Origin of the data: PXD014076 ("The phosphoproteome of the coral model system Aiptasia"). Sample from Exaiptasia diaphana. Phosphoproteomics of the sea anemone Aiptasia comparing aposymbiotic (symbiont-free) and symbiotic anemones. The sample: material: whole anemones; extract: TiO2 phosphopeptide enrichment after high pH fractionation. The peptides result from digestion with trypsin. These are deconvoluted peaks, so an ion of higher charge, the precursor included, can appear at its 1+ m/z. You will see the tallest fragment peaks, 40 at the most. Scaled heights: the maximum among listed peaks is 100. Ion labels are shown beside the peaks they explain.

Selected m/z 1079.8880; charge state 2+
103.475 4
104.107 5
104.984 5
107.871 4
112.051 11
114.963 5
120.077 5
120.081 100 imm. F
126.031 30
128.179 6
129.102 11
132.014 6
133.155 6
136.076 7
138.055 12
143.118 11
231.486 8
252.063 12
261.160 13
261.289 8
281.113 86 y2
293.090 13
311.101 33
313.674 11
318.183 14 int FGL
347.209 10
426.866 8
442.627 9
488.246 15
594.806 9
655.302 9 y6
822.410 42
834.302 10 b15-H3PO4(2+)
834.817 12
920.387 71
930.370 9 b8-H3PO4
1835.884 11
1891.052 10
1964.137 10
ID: KEESEEES(ph)DDDMGFGLFD (outside chance, 35%); or KEES(ph)EEESDDDMGFGLFD (outside chance, 25%); or anything else (uncertain, 40%)